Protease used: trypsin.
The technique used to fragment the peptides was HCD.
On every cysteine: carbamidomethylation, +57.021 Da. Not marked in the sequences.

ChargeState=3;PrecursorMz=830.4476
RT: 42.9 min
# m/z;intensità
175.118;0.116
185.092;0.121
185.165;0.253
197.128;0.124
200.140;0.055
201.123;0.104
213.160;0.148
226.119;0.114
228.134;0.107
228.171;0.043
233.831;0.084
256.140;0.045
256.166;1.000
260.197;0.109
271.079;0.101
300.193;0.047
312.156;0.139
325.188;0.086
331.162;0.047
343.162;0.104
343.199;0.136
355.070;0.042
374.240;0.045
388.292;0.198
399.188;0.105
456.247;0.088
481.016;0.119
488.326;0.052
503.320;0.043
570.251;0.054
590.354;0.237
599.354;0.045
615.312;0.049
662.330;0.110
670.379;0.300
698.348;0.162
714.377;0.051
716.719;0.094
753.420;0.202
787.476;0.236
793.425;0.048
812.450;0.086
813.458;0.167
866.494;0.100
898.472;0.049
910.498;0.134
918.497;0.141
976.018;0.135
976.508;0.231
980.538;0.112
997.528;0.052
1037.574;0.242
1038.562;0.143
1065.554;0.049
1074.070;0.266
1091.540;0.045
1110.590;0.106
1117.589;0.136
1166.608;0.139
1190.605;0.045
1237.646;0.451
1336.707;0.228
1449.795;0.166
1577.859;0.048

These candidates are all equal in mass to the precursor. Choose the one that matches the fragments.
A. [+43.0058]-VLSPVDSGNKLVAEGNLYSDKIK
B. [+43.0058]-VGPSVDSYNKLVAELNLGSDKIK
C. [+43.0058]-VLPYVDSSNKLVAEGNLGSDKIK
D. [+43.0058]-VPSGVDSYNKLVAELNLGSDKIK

Candidate A.

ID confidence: 99%
Peak identities:
185.092,internal SP
185.165,internal LV-CO
197.128,internal PV
200.140,internal NL-CO
201.123,internal LS
213.160,internal LV
228.134,internal NL
228.171,a2
256.166,b2
260.197,y2
312.156,internal PVD
325.188,b3-H2O
331.162,internal SDK
343.199,b3
388.292,y3
399.188,internal SPVD
503.320,y4
570.251,internal PVDSGN
590.354,y5
753.420,y6
866.494,y7
918.497,y17++
976.018,y18++
980.538,y8
1037.574,y9
1065.554,y20-NH3++
1074.070,y20++
1117.589,y21++
1166.608,y10
1237.646,y11
1336.707,y12
1449.795,y13